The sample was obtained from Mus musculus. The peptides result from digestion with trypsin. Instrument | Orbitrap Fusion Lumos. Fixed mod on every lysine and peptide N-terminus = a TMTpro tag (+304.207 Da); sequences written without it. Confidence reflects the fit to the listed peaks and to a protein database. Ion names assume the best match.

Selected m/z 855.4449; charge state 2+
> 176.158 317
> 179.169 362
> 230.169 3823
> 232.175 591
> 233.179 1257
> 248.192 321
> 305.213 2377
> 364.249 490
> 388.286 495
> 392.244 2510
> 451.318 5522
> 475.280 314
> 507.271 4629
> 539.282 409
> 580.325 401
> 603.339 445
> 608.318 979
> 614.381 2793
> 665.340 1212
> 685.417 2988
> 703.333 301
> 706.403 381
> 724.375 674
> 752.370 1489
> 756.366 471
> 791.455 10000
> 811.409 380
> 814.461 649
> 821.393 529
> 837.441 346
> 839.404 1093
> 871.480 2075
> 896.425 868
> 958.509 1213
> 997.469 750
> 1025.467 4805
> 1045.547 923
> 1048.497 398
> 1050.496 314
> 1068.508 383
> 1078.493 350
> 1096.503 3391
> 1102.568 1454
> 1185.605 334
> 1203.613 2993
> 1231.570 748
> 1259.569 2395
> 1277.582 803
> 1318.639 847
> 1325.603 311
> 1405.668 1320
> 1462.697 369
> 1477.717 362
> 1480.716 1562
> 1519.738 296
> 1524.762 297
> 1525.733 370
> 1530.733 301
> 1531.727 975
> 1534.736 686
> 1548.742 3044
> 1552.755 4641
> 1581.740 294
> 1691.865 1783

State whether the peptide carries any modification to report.
No.

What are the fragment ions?
| m/z | ion |
|---|---|
| 451.318 | y1 |
| 614.381 | y2 |
| 685.417 | y3 |
| 814.461 | y4 |
| 871.480 | y5 |
| 958.509 | y6 |
| 1045.547 | y7 |
| 1102.568 | y8 |
| 1203.613 | y9 |
| 1318.639 | y10 |
| 392.244 | b1 |
| 507.271 | b2 |
| 608.318 | b3 |
| 665.340 | b4 |
| 752.370 | b5 |
| 839.404 | b6 |
| 896.425 | b7 |
| 1025.467 | b8 |
| 1096.503 | b9 |
| 1259.569 | b10 |
| 1185.605 | y9-H2O |
| 821.393 | b6-H2O |
| 1078.493 | b9-H2O |
| 364.249 | a1 |
| 580.325 | a3 |
| 724.375 | a5 |
| 811.409 | a6 |
| 997.469 | a8 |
| 1068.508 | a9 |
| 1231.570 | a10 |
| 305.213 | whole tag |

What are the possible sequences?
SDTGSSGEAYK
Probability correct: 99%
Competing matches: none close

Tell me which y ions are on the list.
y1, y2, y3, y4, y5, y6, y7, y8, y9 and y10.

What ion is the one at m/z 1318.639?
m/z: 1318.639 | Ion: y10 | Description: the last 10 residues (DTGSSGEAYK), charge 1+

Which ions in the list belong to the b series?
b1, b2, b3, b4, b5, b6, b7, b8, b9 and b10.